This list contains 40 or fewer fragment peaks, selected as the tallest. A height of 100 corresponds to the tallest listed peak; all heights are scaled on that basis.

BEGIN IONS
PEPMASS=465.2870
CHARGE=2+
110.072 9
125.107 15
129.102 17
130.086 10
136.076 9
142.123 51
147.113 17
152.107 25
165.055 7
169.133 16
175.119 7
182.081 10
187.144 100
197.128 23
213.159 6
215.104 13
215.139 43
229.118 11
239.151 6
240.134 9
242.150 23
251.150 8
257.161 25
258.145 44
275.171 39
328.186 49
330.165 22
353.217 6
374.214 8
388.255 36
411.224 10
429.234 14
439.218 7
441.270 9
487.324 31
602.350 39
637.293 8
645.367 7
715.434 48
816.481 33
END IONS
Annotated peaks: 147.113 y1 +K; 275.171 y2 +Q; 388.255 y3 +L; 487.324 y4 +V; 602.350 y5 +D; 715.434 y6 +L; 816.481 y7 +T; 215.139 b2 +LT; 129.102 y1-H2O; 130.086 y1-NH3; 257.161 y2-H2O; 258.145 y2-NH3; 197.128 b2-H2O; 187.144 a2; 213.159 internal VL; 215.104 internal DV; 229.118 internal LD; 242.150 internal LQ; 328.186 internal LDV; 330.165 internal TLD; 429.234 internal TLDV; 441.270 internal LDVL
Putative IDs:
#1 LTLDVLQK 99%
PTMs: none | Calculated mass: 928.5593 Da | Precursor error: +0.1 ppm | Bond coverage: 7 of 7

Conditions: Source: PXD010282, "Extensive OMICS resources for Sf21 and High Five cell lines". The study's record names Spodoptera frugiperda and Trichoplusia ni. Sample conditions: strain: Sf21; material: cells; extract: tryptic peptides, high pH reversed-phase prefractionated; method: MaxQuant Andromeda peak list, HCD FTMS. The protease used was trypsin. The peak lists were processed by MaxQuant, which moves fragments of known charge to their 1+ m/z.